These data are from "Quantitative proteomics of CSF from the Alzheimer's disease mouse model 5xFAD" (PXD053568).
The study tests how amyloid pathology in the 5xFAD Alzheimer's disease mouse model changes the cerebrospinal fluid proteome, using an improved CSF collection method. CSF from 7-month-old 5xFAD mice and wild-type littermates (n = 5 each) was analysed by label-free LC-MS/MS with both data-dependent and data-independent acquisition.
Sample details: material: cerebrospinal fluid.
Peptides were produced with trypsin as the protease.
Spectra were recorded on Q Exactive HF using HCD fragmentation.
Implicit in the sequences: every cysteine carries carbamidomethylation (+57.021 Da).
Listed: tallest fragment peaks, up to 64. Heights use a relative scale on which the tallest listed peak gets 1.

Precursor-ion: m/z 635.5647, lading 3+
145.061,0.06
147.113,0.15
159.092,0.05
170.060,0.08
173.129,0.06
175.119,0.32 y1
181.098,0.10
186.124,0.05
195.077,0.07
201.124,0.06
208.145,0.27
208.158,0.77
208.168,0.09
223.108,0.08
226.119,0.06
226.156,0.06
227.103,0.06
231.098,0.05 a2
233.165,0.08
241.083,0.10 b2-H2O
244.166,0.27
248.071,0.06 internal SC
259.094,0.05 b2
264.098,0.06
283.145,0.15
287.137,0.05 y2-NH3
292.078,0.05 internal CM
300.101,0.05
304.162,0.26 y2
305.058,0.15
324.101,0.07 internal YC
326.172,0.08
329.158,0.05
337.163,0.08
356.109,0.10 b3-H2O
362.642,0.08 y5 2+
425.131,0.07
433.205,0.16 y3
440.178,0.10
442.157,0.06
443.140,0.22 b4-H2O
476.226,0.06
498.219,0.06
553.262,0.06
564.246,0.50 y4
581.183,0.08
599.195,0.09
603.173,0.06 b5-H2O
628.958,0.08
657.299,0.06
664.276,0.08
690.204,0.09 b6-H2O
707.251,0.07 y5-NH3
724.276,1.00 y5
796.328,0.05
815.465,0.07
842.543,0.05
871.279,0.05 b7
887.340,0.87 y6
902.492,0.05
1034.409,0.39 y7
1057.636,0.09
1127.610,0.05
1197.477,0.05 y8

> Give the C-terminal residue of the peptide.
R = arginine.

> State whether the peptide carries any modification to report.
Modifications to report: none.

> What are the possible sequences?
EEDSCSYFYCMEER
Confidence: very high
Not ruled out: none